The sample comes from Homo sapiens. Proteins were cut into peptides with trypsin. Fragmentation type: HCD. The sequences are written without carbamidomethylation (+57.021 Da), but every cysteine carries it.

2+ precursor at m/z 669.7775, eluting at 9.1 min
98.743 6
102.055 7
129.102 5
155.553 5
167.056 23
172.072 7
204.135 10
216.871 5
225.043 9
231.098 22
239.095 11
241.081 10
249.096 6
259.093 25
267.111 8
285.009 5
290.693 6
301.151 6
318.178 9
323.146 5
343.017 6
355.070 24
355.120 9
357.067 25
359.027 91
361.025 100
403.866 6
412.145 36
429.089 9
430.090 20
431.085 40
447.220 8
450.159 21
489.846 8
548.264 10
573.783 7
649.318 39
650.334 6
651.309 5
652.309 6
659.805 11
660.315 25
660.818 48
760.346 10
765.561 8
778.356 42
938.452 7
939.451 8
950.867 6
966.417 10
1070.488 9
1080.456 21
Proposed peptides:
1. EENGMETTENGK - 99%
Modified residues: none; Calculated mass: 1337.5405 Da; Error: -0.1 ppm; Intensity explained: 32%; Source protein: Integrator complex subunit 13 (INTS13, Q9NVM9); Residues: 691-702; Species: Homo sapiens; Measured neutral mass: 1337.540 Da; Residues the ladder does not order: G4-M5, G11-K12
Fragment ions:
mz,ion
102.055,a1
129.102,y1-H2O
204.135,y2
231.098,a2
241.081,b2-H2O
259.093,b2
301.151,y3-NH3
318.178,y3
355.120,b3-H2O
412.145,b4-H2O
447.220,y4
548.264,y5
649.318,y6
760.346,y7-H2O
778.356,y7
966.417,y9
1080.456,y10